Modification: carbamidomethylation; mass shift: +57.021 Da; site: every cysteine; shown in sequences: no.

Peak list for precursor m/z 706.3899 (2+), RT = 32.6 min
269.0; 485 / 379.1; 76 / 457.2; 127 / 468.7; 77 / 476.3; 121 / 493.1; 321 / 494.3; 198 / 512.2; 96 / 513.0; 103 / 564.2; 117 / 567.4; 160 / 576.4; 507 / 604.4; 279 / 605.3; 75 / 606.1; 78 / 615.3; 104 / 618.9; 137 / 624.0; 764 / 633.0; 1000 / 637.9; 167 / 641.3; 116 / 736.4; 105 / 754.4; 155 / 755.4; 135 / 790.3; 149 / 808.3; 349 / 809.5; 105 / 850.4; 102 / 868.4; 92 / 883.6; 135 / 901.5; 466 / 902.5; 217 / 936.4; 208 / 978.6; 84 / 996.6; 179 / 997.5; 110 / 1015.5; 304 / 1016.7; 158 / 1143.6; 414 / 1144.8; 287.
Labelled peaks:
476.3  y4
604.4  y5 +K
901.5  y8 +PTV
1015.5  y9 +N
1143.6  y10 +K
637.9  y11(2+) +M
269.0  b2 +HM
808.3  b7
936.4  b8 +K
468.7  b8(2+)
512.2  b9(2+) +S
576.4  b10(2+) +K
633.0  b11(2+) +I
379.1  b3-H2O
493.1  b4-H2O
790.3  b7-H2O
605.3  y5 13C
902.5  y8 13C
1016.7  y9 13C
1144.8  y10 13C
Suggested sequence: HMKNPTVKSKIE
Estimated probability: 99%
PTMs: none; Molecular formula: C61H106N18O18S; Precursor mass error: -0.1 ppm; Intensity explained: 65%; Source protein: Heat shock protein sti1 homolog (sti1, Q9USI5); Location: 569-580; Organism: Schizosaccharomyces pombe

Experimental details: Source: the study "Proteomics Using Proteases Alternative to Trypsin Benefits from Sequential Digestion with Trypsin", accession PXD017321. Biological source: Schizosaccharomyces pombe OY26. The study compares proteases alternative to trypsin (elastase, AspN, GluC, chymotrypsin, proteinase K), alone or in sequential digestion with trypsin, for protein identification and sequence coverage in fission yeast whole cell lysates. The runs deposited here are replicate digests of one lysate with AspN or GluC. Experimental condition: strain: oy26; material: whole cell lysate; extract: in-gel digest with GluC. Protease for the digest: Glu-C. Fragment spectra were generated by CID and measured on LTQ Orbitrap Elite. Expect fragment mass errors of up to 0.5 m/z.